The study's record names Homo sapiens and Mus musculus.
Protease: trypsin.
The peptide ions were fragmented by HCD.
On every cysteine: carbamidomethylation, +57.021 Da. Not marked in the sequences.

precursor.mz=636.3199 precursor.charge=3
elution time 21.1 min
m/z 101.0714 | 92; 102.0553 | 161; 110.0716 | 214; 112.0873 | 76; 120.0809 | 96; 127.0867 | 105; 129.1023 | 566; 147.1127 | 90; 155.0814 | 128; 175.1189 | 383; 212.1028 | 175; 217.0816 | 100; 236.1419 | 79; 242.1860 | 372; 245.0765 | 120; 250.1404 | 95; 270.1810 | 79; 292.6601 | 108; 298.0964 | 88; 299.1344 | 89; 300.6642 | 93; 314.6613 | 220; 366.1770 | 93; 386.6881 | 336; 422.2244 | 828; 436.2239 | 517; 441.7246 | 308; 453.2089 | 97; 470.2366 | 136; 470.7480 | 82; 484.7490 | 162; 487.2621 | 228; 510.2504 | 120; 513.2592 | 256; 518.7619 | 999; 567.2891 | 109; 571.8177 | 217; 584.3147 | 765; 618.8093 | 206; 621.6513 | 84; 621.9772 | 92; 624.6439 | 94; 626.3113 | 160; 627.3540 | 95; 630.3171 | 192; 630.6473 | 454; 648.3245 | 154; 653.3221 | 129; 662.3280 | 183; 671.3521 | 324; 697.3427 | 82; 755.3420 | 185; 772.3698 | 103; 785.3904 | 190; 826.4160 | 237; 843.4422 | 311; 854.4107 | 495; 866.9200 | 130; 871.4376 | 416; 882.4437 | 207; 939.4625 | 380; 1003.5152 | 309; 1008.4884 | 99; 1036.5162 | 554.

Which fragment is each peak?
102.0553 = immonium E, 112.0873 = immonium R-NH3, 127.0867 = int PG-CO, 155.0814 = int PG, 175.1189 = y1+, 212.1028 = int PN, 217.0816 = int ES, 250.1404 = b4++, 292.6601 = y5++, 299.1344 = int PNS, 314.6613 = b5++, 366.1770 = int PGPN, 386.6881 = b7++, 436.2239 = b8++, 441.7246 = y8++, 453.2089 = int PGPNS, 470.2366 = y9++, 484.7490 = b9++, 487.2621 = y4+, 510.2504 = y10-NH3++, 513.2592 = b10++, 518.7619 = y10++, 567.2891 = y5-NH3+, 584.3147 = y5+, 618.8093 = b12++, 630.3171 = precursor-H2O+++, 630.6473 = precursor-NH3+++, 653.3221 = b13-H2O++, 662.3280 = b13++, 671.3521 = y6+, 697.3427 = b6-H2O+, 755.3420 = b7-NH3+, 772.3698 = b7+, 785.3904 = y7+, 843.4422 = a8+, 854.4107 = b8-NH3+, 866.9200 = b17++, 871.4376 = b8+, 882.4437 = y8+, 939.4625 = y9+, 1008.4884 = b10-NH3+, 1036.5162 = y10+

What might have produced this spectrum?
GRREESGVPGPNSPPTNR
Match confidence: 99%
Also possible: none in contention

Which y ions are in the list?
y1, y4, y5, y6, y7, y8, y9 and y10.